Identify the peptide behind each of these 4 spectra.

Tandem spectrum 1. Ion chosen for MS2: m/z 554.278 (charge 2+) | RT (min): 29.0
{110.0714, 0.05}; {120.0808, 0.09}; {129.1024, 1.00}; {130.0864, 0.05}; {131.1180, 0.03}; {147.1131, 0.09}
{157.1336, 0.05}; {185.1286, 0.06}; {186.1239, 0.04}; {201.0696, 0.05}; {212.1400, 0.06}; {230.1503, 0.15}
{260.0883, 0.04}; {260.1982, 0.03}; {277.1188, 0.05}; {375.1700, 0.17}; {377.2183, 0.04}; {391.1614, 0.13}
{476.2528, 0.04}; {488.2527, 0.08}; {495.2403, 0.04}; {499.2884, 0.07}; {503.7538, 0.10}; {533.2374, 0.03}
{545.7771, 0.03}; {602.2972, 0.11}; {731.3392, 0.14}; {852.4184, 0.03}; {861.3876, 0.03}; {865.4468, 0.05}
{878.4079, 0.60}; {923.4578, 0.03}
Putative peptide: TKFENLC[+125.0477]K
Certainty: 0.90
Precursor neutral mass: 1106.541 Da
Identified fragments:
m/z 147.1131: y_1+ +K
m/z 375.1700: y_2+ +C[+125.0477]
m/z 488.2527: y_3+ +L
m/z 602.2972: y_4+ +N
m/z 731.3392: y_5+ +E
m/z 878.4079: y_6+ +F
m/z 503.7538: y_7++ +K
m/z 230.1503: b_2+ +TK
m/z 377.2183: b_3+ +F
m/z 129.1024: y_1-H2O+
m/z 130.0864: y_1-NH3+
m/z 861.3876: y_6-NH3+
m/z 495.2403: y_7-NH3++
m/z 212.1400: b_2-H2O+
m/z 277.1188: internal FE
m/z 391.1614: internal FEN
m/z 120.0808: F immonium

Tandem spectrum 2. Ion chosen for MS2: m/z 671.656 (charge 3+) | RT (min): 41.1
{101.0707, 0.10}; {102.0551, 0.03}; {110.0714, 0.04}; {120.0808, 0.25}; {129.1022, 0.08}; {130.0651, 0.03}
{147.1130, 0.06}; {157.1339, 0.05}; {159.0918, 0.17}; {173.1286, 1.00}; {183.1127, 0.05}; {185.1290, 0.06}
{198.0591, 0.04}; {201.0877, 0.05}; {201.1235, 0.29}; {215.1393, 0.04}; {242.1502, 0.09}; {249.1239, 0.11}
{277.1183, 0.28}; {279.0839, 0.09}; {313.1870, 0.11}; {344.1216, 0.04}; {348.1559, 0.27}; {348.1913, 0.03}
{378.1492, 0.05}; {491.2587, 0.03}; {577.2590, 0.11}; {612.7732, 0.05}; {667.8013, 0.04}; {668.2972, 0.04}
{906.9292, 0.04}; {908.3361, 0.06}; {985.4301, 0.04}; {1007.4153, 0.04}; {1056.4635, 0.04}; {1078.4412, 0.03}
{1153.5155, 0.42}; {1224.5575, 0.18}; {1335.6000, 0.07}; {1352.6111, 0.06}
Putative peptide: TVFEALQAPAC[+125.0477]HENMVK
Certainty: 0.90
From protein: AP-2 complex subunit alpha-1 (AP2A1, O95782)
Precursor neutral mass: 2011.946 Da
Identified fragments:
m/z 147.1130: y_1+ +K
m/z 491.2587: y_4+ +NMV
m/z 985.4301: y_7+ +C[+125.0477]HE
m/z 1056.4635: y_8+ +A
m/z 1153.5155: y_9+ +P
m/z 577.2590: y_9++
m/z 1224.5575: y_10+ +A
m/z 612.7732: y_10++
m/z 1352.6111: y_11+ +Q
m/z 906.9292: y_15++
m/z 201.1235: b_2+ +TV
m/z 348.1913: b_3+ +F
m/z 129.1022: y_1-H2O+
m/z 1335.6000: y_11-NH3+
m/z 667.8013: y_11-H2O++
m/z 668.2972: y_11-NH3++
m/z 183.1127: b_2-H2O+
m/z 173.1286: a_2+
m/z 157.1339: internal AL-CO
m/z 185.1290: internal AL
m/z 201.0877: internal EA
m/z 242.1502: internal LQ
m/z 249.1239: internal FE-CO
m/z 277.1183: internal FE
m/z 313.1870: internal ALQ
m/z 348.1559: internal FEA
m/z 101.0707: Q immonium
m/z 102.0551: E immonium
m/z 110.0714: H immonium
m/z 120.0808: F immonium

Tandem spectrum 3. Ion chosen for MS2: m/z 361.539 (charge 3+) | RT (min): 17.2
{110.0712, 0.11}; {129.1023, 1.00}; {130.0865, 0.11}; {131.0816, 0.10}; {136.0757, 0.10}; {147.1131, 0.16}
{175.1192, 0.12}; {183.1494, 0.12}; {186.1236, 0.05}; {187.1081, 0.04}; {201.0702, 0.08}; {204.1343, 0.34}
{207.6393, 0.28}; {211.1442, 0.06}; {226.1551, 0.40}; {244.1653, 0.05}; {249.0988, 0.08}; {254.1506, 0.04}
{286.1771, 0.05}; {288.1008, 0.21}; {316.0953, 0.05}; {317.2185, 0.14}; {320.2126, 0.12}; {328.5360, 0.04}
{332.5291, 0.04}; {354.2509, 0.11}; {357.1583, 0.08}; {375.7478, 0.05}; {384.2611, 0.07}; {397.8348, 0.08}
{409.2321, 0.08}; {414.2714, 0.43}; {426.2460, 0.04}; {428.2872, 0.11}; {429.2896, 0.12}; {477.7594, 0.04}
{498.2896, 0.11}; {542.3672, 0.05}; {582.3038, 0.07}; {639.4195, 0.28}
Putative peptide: SC[+125.0477]KPKPIGK
Certainty: 0.90
From protein: C-1-tetrahydrofolate synthase, cytoplasmic (MTHFD1, P11586)
Precursor neutral mass: 1081.595 Da
Identified fragments:
m/z 147.1131: y_1+ +K
m/z 204.1343: y_2+ +G
m/z 317.2185: y_3+ +I
m/z 414.2714: y_4+ +P
m/z 207.6393: y_4++
m/z 542.3672: y_5+ +K
m/z 639.4195: y_6+ +P
m/z 320.2126: y_6++
m/z 384.2611: y_7++ +K
m/z 498.2896: y_8++ +C[+125.0477]
m/z 332.5291: y_8+++
m/z 316.0953: b_2+ +SC[+125.0477]
m/z 129.1023: y_1-H2O+
m/z 130.0865: y_1-NH3+
m/z 186.1236: y_2-H2O+
m/z 187.1081: y_2-NH3+
m/z 375.7478: y_7-NH3++
m/z 288.1008: a_2+
m/z 183.1494: internal PI-CO
m/z 211.1442: internal PI
m/z 226.1551: internal KP
m/z 354.2509: internal KPK
m/z 357.1583: internal C[+125.0477]K
m/z 582.3038: internal C[+125.0477]KPK

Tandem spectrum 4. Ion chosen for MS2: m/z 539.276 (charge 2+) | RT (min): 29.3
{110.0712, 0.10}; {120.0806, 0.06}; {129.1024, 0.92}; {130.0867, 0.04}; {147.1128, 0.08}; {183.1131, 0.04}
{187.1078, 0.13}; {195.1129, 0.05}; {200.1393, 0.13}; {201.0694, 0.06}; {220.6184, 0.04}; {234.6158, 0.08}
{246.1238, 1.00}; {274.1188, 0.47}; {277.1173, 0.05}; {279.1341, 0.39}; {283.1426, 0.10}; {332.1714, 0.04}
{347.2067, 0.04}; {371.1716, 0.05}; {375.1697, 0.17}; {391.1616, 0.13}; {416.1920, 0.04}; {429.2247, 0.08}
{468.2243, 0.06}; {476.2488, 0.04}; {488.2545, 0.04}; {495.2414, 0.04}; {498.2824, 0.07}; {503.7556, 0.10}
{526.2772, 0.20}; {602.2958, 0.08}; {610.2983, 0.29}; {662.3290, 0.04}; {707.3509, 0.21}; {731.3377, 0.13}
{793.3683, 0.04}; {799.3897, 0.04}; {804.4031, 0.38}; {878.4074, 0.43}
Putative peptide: AKFENLC[+125.0477]K
Certainty: 0.90
Precursor neutral mass: 1076.537 Da
Identified fragments:
m/z 147.1128: y_1+ +K
m/z 375.1697: y_2+ +C[+125.0477]
m/z 488.2545: y_3+ +L
m/z 602.2958: y_4+ +N
m/z 731.3377: y_5+ +E
m/z 878.4074: y_6+ +F
m/z 503.7556: y_7++ +K
m/z 200.1393: b_2+ +AK
m/z 347.2067: b_3+ +F
m/z 476.2488: b_4+ +E
m/z 129.1024: y_1-H2O+
m/z 130.0867: y_1-NH3+
m/z 495.2414: y_7-NH3++
m/z 183.1131: b_2-NH3+
m/z 391.1616: internal FEN
m/z 120.0806: F immonium

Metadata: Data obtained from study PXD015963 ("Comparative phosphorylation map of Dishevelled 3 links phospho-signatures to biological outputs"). The sample was obtained from Homo sapiens. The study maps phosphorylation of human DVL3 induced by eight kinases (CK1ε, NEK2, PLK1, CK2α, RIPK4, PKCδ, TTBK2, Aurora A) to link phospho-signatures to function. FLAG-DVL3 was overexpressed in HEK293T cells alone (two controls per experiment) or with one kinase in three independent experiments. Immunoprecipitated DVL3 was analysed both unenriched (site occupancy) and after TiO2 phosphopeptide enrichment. Digestion protease: trypsin. For these measurements the instrument was LTQ Orbitrap Elite and fragmentation was done by HCD.